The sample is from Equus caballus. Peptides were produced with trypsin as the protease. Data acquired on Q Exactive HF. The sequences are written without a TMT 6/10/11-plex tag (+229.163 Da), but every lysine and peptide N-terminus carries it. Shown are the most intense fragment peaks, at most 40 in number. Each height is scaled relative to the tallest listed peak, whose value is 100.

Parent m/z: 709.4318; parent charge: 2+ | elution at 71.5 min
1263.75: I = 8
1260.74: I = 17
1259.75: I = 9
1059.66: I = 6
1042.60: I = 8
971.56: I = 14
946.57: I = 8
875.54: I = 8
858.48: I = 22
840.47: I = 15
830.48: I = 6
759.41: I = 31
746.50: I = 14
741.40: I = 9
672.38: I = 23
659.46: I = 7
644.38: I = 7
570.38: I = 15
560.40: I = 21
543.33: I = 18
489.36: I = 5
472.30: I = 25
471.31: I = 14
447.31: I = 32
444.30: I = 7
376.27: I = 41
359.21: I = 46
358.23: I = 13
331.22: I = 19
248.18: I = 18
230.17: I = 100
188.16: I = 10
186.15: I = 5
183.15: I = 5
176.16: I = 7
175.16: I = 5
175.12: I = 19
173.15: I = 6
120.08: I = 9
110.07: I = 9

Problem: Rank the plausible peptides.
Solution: ELAESVIAK
Conf.: 99%

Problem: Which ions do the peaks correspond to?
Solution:
230.17 cleaved tag
359.21 b1
376.27 y1
447.31 y2
759.41 b5
472.30 b2
672.38 b4
858.48 b6
560.40 y3
331.22 a1
543.33 b3
840.47 b6-H2O
746.50 y5
971.56 b7
741.40 b5-H2O
875.54 y6
1042.60 b8
946.57 y7
444.30 a2
659.46 y4
644.38 a4
830.48 a6
1059.66 y8

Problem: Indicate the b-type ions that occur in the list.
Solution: b1, b2, b3, b4, b5, b6, b7 and b8.

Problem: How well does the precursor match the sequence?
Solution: Against the calculated m/z of 709.4370, the error is -7.3 ppm.

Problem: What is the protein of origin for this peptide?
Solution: Titin (TTN, A0A5F5PKC5), residues 18782 to 18790.

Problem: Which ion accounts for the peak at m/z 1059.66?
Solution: m/z 1059.66 represents y8, namely the last 8 residues (LAESVIAK), charge 1+.